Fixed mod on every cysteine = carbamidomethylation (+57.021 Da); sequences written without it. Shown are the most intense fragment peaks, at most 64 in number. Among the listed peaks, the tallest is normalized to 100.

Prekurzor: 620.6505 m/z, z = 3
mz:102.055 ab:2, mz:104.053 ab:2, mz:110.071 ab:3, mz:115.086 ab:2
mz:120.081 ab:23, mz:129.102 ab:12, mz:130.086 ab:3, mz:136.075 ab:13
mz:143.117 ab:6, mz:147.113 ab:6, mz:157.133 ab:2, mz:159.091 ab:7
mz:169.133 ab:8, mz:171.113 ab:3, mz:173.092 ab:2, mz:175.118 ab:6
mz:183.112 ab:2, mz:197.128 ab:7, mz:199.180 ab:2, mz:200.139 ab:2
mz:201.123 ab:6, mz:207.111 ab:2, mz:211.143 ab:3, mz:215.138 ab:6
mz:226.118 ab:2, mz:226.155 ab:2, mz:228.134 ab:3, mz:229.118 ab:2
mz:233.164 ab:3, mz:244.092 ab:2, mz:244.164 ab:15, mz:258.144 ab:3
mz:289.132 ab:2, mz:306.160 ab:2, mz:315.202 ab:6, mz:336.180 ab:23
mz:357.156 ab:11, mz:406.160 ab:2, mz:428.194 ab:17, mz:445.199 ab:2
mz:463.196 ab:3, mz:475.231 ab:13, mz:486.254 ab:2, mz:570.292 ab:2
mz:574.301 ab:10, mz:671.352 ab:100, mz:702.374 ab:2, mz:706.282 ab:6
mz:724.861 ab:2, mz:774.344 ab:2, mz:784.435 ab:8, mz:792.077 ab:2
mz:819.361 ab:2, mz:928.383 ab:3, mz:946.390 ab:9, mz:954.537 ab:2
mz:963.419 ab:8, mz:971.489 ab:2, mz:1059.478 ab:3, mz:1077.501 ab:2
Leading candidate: WFEENLSGLIPVCAPK - 99%
Cleavages seen: 12 of 15
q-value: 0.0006
Ions assigned: 102.055 = imm(E); 120.081 = imm(F); 129.102 = y1-H2O; 130.086 = y1-NH3; 143.117 = internal GL-CO; 147.113 = y1; 159.091 = imm(W); 169.133 = internal PV-CO; 171.113 = internal GL; 183.112 = internal LS-H2O; 197.128 = internal PV; 200.139 = internal NL-CO; 201.123 = internal LS; 211.143 = internal IP; 226.155 = y2-H2O; 228.134 = internal NL; 244.092 = internal EN; 244.164 = y2; 258.144 = internal LSG; 306.160 = a2; 315.202 = y3; 336.180 = y6²⁺; 357.156 = internal PVC; 406.160 = internal FEE; 428.194 = internal PVCA; 463.196 = b3; 475.231 = y4; 574.301 = y5; 671.352 = y6; 706.282 = b5; 784.435 = y7; 819.361 = b6; 946.390 = b8-NH3; 954.537 = y9; 963.419 = b8; 1059.478 = b9-NH3

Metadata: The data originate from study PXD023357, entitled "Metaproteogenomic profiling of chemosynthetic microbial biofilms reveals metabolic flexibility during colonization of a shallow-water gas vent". Experimental condition: organism: microbial mat metagenome (Epsilon- and Gammaproteobacteria); material: filamentous microbial biofilm; setting: shallow-water marine gas vent, about 3 m depth; extract: total protein, Laemmli buffer and urea, in-gel trypsin digest; method: label-free nanoLC-MS/MS, C18, Q Exactive HF, data-dependent acquisition. The enzyme used for digestion was trypsin.